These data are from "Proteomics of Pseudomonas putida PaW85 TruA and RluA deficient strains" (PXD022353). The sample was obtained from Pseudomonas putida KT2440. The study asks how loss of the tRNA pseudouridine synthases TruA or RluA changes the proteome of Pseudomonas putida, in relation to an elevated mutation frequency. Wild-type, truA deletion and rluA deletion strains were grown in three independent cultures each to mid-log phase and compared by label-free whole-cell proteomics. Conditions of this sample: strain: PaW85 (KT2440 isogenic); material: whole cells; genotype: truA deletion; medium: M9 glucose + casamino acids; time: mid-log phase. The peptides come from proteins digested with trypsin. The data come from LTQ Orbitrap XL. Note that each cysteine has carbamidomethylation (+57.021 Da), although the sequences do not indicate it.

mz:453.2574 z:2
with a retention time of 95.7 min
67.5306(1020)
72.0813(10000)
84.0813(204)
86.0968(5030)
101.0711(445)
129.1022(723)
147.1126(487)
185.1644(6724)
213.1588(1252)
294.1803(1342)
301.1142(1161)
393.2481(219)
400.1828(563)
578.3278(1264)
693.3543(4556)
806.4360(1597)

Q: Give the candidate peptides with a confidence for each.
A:
1. VLDGQVFK, almost certain

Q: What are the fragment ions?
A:
immonium V 72.0813
a2 185.1644
immonium L/I 86.0968
y6 693.3543
y7 806.4360
y2 294.1803
y5 578.3278
b2 213.1588
DGQ internal 301.1142
y1-H2O 129.1022
DGQV internal 400.1828
y1 147.1126
immonium Q 101.0711
y3 393.2481
immonium K-NH3 84.0813

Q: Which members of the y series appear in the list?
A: y1, y2, y3, y5, y6 and y7.

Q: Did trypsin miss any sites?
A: None were missed.